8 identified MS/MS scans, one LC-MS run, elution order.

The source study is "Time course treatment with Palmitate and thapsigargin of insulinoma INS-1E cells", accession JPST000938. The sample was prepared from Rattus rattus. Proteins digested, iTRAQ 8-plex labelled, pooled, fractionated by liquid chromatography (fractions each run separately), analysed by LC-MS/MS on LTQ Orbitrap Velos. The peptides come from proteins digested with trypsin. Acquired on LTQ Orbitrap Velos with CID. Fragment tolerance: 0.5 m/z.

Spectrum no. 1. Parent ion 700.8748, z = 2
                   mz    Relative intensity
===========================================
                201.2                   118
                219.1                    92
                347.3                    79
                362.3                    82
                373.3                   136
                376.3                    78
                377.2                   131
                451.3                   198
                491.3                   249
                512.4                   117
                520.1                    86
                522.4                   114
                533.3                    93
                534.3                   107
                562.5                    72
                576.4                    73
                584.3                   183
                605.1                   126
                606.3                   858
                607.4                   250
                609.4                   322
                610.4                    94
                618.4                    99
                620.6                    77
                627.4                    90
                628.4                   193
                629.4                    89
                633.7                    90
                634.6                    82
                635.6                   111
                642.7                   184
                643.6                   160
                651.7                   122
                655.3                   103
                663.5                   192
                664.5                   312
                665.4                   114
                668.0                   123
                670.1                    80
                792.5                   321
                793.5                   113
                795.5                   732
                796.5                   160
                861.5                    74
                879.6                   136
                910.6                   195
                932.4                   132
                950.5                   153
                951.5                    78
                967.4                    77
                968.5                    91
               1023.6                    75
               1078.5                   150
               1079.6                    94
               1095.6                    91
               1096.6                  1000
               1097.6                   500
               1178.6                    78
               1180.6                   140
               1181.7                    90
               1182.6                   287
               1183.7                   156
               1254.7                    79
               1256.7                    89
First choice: [iTRAQ8plex]-GEDGESAK[iTRAQ8plex]
Probability: 99%
Fragment ions: 451.3 is y1, 522.4 is y2, 609.4 is y3, 795.5 is y5, 910.6 is y6, 362.3 is b1, 491.3 is b2, 606.3 is b3, 663.5 is b4, 792.5 is b5, 879.6 is b6, 950.5 is b7, 861.5 is b6-H2O, 932.4 is b7-H2O, 607.4 is b3+i, 610.4 is y3+i, 793.5 is b5+i, 796.5 is y5+i, 951.5 is b7+i

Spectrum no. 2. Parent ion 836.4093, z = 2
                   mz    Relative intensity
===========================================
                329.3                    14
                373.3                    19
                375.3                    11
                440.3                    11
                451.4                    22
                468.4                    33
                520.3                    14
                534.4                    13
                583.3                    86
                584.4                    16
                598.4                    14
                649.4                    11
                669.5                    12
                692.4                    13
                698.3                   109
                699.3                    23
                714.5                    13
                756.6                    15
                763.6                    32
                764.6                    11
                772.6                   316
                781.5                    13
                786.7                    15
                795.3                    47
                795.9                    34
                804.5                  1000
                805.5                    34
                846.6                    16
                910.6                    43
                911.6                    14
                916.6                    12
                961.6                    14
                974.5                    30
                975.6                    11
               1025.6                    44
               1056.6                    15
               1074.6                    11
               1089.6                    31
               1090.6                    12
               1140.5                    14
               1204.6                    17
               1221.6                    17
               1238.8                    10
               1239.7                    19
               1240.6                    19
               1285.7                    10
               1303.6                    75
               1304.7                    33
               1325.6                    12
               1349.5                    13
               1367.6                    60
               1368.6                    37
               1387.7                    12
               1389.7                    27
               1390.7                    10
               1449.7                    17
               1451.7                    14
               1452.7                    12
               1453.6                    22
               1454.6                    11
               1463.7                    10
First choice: [iTRAQ8plex]-YDDM[Oxidation]ASAM[Oxidation]K[iTRAQ8plex]
Probability: 90%
Fragment ions: 451.4 is y1, 974.5 is y6, 1089.6 is y7, 468.4 is b1, 583.3 is b2, 698.3 is b3, 584.4 is b2+i, 699.3 is b3+i, 975.6 is y6+i, 1090.6 is y7+i

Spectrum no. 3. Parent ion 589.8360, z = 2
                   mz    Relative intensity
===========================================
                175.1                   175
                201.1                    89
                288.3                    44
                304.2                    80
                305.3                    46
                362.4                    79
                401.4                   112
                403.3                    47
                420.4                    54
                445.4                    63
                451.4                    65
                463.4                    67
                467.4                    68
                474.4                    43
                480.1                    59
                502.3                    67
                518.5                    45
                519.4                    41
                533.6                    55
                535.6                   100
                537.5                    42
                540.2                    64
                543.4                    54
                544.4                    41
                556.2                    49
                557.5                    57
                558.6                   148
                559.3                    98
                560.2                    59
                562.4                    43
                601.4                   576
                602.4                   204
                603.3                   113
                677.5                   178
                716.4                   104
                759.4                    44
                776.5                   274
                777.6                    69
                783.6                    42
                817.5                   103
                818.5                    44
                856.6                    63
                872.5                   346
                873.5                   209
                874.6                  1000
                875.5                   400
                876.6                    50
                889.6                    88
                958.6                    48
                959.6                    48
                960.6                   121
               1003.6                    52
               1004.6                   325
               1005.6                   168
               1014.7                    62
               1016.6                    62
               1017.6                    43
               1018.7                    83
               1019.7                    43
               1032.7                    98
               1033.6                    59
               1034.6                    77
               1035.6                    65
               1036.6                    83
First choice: [iTRAQ8plex]-GTDVVLDR
Probability: 99%
Fragment ions: 175.1 is y1, 403.3 is y3, 502.3 is y4, 601.4 is y5, 716.4 is y6, 817.5 is y7, 362.4 is b1, 463.4 is b2, 677.5 is b4, 776.5 is b5, 889.6 is b6, 1004.6 is b7, 445.4 is b2-H2O, 602.4 is y5+i, 777.6 is b5+i, 818.5 is y7+i, 1005.6 is b7+i

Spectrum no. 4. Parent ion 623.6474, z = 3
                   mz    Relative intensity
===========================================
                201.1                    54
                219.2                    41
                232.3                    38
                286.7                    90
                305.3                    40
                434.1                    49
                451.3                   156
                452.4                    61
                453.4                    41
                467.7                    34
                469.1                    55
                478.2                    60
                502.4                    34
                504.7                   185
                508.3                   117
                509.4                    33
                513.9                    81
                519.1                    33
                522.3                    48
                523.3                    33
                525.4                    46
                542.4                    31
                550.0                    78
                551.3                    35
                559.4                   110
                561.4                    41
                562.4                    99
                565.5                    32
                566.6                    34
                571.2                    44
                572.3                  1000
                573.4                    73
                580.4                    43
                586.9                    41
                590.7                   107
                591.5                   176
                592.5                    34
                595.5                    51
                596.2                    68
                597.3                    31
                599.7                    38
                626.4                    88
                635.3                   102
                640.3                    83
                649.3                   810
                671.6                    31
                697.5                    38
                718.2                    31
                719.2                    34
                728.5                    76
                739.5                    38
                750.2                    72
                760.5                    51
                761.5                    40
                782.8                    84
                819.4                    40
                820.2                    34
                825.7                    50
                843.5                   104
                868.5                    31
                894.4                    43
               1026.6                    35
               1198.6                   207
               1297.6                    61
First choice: [iTRAQ8plex]-SSLM[Oxidation]DTADGVPVNSR
Probability: 99%
Fragment ions: 572.3 is y5, 286.7 is y5^2, 728.5 is y7, 843.5 is y8, 508.3 is y10^2, 1026.6 is b7, 513.9 is b7^2, 1198.6 is b9, 1297.6 is b10, 649.3 is b10^2, 504.7 is b7-H2O^2, 562.4 is b8-H2O^2, 590.7 is b9-H2O^2, 640.3 is b10-H2O^2, 451.3 is a2, 573.4 is y5+i

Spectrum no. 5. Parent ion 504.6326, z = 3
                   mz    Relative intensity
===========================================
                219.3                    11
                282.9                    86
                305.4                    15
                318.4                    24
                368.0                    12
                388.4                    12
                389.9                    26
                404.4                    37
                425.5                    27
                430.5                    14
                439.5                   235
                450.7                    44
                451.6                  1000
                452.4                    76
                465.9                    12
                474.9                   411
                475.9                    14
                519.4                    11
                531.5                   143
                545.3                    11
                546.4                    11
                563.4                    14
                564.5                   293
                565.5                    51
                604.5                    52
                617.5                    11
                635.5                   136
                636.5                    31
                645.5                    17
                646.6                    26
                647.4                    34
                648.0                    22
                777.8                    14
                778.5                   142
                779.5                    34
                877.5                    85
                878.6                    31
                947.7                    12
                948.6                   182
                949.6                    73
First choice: [iTRAQ8plex]-VDGSDVALK[iTRAQ8plex]
Probability: 99%
Fragment ions: 451.6 is y1, 564.5 is y2, 282.9 is y2^2, 635.5 is y3, 318.4 is y3^2, 425.5 is y5^2, 404.4 is b1, 519.4 is b2, 778.5 is b5, 389.9 is b5^2, 877.5 is b6, 439.5 is b6^2, 948.6 is b7, 474.9 is b7^2, 531.5 is b8^2, 452.4 is y1+i, 565.5 is y2+i, 636.5 is y3+i, 779.5 is b5+i, 878.6 is b6+i, 949.6 is b7+i

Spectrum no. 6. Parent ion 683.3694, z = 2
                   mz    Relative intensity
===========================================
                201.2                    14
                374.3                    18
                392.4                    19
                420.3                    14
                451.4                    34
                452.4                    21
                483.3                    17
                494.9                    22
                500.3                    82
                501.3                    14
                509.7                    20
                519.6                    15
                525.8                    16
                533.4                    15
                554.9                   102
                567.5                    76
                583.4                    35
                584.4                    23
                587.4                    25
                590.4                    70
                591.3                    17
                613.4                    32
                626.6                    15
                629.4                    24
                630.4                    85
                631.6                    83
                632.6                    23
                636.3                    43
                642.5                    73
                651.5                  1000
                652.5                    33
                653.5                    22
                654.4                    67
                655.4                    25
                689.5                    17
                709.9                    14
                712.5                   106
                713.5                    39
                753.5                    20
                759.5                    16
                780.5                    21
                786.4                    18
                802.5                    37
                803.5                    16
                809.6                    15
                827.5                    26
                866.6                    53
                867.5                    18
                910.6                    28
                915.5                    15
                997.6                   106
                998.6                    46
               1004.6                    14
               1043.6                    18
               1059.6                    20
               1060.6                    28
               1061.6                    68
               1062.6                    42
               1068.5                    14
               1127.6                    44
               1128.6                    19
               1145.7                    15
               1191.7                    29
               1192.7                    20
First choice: [iTRAQ8plex]-SM[Oxidation]DVLPLDR
Probability: 90%
Fragment ions: 500.3 is y4, 613.4 is y5, 712.5 is y6, 827.5 is y7, 654.4 is b3, 753.5 is b4, 866.6 is b5, 1191.7 is b8, 636.3 is b3-H2O, 1059.6 is b7-NH3, 501.3 is y4+i, 655.4 is b3+i, 713.5 is y6+i, 867.5 is b5+i, 1192.7 is b8+i

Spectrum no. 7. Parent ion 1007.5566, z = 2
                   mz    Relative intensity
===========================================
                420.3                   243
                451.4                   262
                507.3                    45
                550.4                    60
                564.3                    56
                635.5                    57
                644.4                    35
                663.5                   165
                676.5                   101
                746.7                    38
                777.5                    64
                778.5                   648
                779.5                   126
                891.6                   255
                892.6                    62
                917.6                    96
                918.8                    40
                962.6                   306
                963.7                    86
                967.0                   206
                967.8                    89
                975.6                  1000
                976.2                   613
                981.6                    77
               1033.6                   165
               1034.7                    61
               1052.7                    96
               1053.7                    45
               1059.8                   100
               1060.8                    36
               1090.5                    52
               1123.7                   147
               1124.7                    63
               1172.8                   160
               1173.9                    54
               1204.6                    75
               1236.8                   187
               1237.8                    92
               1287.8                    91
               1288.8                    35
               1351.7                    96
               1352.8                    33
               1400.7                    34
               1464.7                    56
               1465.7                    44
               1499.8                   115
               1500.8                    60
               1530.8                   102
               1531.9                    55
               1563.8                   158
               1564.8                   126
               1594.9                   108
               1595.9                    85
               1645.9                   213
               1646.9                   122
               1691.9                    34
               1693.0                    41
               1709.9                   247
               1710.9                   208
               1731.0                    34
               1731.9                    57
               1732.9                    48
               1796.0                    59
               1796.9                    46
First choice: [iTRAQ8plex]-DSGVDIAAGNM[Oxidation]LVK[iTRAQ8plex]
Probability: 99%
Fragment ions: 451.4 is y1, 550.4 is y2, 981.6 is y6, 1052.7 is y7, 1123.7 is y8, 1236.8 is y9, 676.5 is y10^2, 1594.9 is y13, 420.3 is b1, 507.3 is b2, 564.3 is b3, 778.5 is b5, 891.6 is b6, 962.6 is b7, 1033.6 is b8, 1090.5 is b9, 1204.6 is b10, 1351.7 is b11, 1464.7 is b12, 1563.8 is b13, 635.5 is a4, 663.5 is b4 or y3, 779.5 is b5+i, 892.6 is b6+i, 1053.7 is y7+i, 1124.7 is y8+i, 1237.8 is y9+i, 1352.8 is b11+i, 1465.7 is b12+i, 1564.8 is b13+i, 1595.9 is y13+i

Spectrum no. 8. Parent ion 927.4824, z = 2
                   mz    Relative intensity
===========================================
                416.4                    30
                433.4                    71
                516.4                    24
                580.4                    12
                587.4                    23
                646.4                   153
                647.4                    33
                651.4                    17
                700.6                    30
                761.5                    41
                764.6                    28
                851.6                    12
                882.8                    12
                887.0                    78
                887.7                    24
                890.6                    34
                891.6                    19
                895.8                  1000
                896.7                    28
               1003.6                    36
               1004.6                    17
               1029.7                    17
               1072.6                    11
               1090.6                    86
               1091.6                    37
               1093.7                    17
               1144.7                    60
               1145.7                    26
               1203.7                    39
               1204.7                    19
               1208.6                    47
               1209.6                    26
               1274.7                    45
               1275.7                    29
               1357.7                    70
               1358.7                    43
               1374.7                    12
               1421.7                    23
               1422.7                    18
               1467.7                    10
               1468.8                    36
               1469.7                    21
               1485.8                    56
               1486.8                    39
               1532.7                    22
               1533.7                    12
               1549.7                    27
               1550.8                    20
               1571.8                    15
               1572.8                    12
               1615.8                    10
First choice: [iTRAQ8plex]-QM[Oxidation]ALSLEDTELQR
Probability: 99%
Fragment ions: 416.4 is y3, 646.4 is y5, 761.5 is y6, 890.6 is y7, 1003.6 is y8, 1090.6 is y9, 1203.7 is y10, 1274.7 is y11, 433.4 is b1, 580.4 is b2, 651.4 is b3, 764.6 is b4, 851.6 is b5, 1093.7 is b7, 1208.6 is b8, 1072.6 is y9-H2O, 647.4 is y5+i, 891.6 is y7+i, 1004.6 is y8+i, 1091.6 is y9+i, 1204.7 is y10+i, 1209.6 is b8+i, 1275.7 is y11+i